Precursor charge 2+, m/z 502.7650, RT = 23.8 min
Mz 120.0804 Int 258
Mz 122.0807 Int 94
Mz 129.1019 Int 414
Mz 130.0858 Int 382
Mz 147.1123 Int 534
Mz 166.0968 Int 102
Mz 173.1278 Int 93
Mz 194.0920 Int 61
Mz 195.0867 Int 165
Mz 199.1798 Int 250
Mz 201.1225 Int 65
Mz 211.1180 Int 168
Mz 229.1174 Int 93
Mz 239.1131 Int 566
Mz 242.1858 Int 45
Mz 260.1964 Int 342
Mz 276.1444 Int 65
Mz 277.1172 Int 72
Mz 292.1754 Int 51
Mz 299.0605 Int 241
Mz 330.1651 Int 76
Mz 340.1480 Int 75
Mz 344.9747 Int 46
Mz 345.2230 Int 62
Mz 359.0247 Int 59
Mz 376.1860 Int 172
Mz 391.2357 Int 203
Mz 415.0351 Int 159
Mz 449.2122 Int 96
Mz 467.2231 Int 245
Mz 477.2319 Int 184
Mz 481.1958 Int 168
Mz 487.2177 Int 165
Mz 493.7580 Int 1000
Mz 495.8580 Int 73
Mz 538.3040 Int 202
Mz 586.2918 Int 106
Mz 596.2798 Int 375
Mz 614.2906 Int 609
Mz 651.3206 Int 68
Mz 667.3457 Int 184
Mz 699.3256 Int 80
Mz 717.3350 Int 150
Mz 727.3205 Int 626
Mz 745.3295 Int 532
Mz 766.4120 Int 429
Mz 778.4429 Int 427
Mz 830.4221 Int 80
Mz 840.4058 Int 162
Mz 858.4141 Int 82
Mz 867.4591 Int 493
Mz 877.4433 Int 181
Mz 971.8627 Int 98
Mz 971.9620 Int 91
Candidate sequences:
#1 HTVEFMLK: 0.99
Modifications: none
Intensity explained: 76%
Residues whose order the peaks leave open: none
Matched peaks:
Mz 120.0804 Int 258 <F immonium>
Mz 122.0807 Int 94 <?>
Mz 129.1019 Int 414 <y1-H2O>
Mz 130.0858 Int 382 <y1-NH3>
Mz 147.1123 Int 534 <y1>
Mz 166.0968 Int 102 <?>
Mz 173.1278 Int 93 <int(TV-CO)>
Mz 194.0920 Int 61 <?>
Mz 195.0867 Int 165 <?>
Mz 199.1798 Int 250 <?>
Mz 201.1225 Int 65 <int(TV)>
Mz 211.1180 Int 168 <a2>
Mz 229.1174 Int 93 <int(VE)>
Mz 239.1131 Int 566 <b2>
Mz 242.1858 Int 45 <y2-H2O>
Mz 260.1964 Int 342 <y2>
Mz 276.1444 Int 65 <?>
Mz 277.1172 Int 72 <int(EF)>
Mz 292.1754 Int 51 <?>
Mz 299.0605 Int 241 <?>
Mz 330.1651 Int 76 <int(TVE)>
Mz 340.1480 Int 75 <?>
Mz 344.9747 Int 46 <?>
Mz 345.2230 Int 62 <?>
Mz 359.0247 Int 59 <?>
Mz 376.1860 Int 172 <int(VEF)>
Mz 391.2357 Int 203 <y3>
Mz 415.0351 Int 159 <?>
Mz 449.2122 Int 96 <b4-H2O>
Mz 467.2231 Int 245 <b4>
Mz 477.2319 Int 184 <int(TVEF)>
Mz 481.1958 Int 168 <?>
Mz 487.2177 Int 165 <?>
Mz 493.7580 Int 1000 <p-H2O²⁺>
Mz 495.8580 Int 73 <?>
Mz 538.3040 Int 202 <y4>
Mz 586.2918 Int 106 <a5>
Mz 596.2798 Int 375 <b5-H2O>
Mz 614.2906 Int 609 <b5>
Mz 651.3206 Int 68 <?>
Mz 667.3457 Int 184 <y5>
Mz 699.3256 Int 80 <?>
Mz 717.3350 Int 150 <a6>
Mz 727.3205 Int 626 <b6-H2O>
Mz 745.3295 Int 532 <b6>
Mz 766.4120 Int 429 <y6>
Mz 778.4429 Int 427 <?>
Mz 830.4221 Int 80 <a7>
Mz 840.4058 Int 162 <b7-H2O>
Mz 858.4141 Int 82 <b7>
Mz 867.4591 Int 493 <y7>
Mz 877.4433 Int 181 <?>
Mz 971.8627 Int 98 <?>
Mz 971.9620 Int 91 <?>

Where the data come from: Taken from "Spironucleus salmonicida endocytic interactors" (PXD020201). The sample comes from Spironucleus salmonicida. Sample details: extract: native anti-HA co-immunoprecipitation eluate. Proteolytic enzyme: trypsin. Tandem mass spectra were obtained on Orbitrap Fusion Lumos.